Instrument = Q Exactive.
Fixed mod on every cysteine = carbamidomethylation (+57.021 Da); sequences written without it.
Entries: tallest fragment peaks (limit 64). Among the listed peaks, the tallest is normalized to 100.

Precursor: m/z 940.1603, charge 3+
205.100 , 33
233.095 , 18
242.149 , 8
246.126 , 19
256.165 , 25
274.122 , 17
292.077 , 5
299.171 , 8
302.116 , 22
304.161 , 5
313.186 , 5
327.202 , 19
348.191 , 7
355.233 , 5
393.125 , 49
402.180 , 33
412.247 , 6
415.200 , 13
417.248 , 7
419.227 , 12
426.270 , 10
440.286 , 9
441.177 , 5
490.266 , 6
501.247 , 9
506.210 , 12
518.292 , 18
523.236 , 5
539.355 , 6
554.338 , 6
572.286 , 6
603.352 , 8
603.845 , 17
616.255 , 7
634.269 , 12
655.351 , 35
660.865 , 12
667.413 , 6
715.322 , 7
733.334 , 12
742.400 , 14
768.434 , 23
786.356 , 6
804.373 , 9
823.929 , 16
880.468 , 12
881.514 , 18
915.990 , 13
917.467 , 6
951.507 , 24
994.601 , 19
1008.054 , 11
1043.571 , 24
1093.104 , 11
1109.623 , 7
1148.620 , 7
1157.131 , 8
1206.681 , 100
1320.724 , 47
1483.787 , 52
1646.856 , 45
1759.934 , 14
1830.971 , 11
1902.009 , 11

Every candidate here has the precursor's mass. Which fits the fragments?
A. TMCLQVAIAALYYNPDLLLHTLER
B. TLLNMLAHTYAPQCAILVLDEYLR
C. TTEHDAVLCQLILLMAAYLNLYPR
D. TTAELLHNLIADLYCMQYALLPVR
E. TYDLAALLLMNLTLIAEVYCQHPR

A, that is, TMCLQVAIAALYYNPDLLLHTLER. In terms of matched b and y ions, the counts are 32 for A, 0 for B, 0 for C, 1 for D and 0 for E.

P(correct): 99%
Fragment matches: 205.100 (a2); 233.095 (b2); 242.149 (internal LQ); 246.126 (internal CL-CO); 256.165 (internal AIA); 274.122 (internal CL); 292.077 (internal MC); 299.171 (internal QVA); 304.161 (y2); 327.202 (internal AIAA); 348.191 (internal ALY); 355.233 (internal VAIA); 393.125 (b3); 402.180 (internal CLQ); 417.248 (y3); 419.227 (internal AALY); 441.177 (internal YYN); 501.247 (internal CLQV); 506.210 (b4); 518.292 (y4); 603.845 (y10²⁺); 616.255 (b5-H2O); 634.269 (b5); 655.351 (y5); 660.865 (y11²⁺); 715.322 (b6-H2O); 733.334 (b6); 742.400 (y12²⁺); 768.434 (y6); 786.356 (b7-H2O); 804.373 (b7); 823.929 (y13²⁺); 880.468 (y14²⁺); 881.514 (y7); 915.990 (y15²⁺); 951.507 (y16²⁺); 994.601 (y8); 1008.054 (y17²⁺); 1043.571 (y18²⁺); 1093.104 (y19²⁺); 1109.623 (y9); 1148.620 (y20-NH3²⁺); 1157.131 (y20²⁺); 1206.681 (y10); 1320.724 (y11); 1483.787 (y12); 1646.856 (y13); 1759.934 (y14); 1830.971 (y15); 1902.009 (y16)